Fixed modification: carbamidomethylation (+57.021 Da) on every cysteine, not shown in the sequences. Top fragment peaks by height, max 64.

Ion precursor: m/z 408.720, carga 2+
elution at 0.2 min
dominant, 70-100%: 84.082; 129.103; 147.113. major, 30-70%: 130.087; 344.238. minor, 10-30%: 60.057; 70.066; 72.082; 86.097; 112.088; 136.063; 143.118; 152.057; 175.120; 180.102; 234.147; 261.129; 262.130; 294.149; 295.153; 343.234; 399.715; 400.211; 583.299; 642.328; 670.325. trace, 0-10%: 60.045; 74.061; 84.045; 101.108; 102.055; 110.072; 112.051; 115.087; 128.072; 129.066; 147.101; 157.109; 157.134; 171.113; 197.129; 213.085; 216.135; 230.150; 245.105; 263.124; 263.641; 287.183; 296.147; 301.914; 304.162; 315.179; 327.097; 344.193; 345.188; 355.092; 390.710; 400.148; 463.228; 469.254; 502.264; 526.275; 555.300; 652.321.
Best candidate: RSAPGGGSK (99%)
PTMs: none; Chemical formula: C32H57N13O12; Explained intensity: 54%; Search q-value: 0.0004; Source protein: Nucleophosmin (NPM1, P06748); Organism: Homo sapiens; Stretches of unproven order: R1-A3, P4-G5
Assigned peaks: 60.045 = imm(S), 70.066 = imm(P), 84.082 = imm(K-17), 101.108 = imm(K), 112.088 = imm(R-17), 129.103 = y1-18, 130.087 = y1-17, 147.113 = y1, 216.135 = y2-18, 234.147 = y2, 263.641 = b6(2+), 287.183 = a3, 315.179 = b3, 399.715 = precursor-18(2+), 400.211 = precursor-17(2+), 469.254 = b5, 502.264 = y6, 526.275 = b6, 555.300 = a7, 583.299 = b7, 642.328 = y8-18, 652.321 = b8-18, 670.325 = b8

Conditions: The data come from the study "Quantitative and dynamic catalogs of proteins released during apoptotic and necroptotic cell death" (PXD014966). The biological material was derived from Homo sapiens. Experimental condition: treatment: vehicle (DMSO); time: 7 h; method: label-free. The sample was digested using trypsin. Fragmentation: HCD.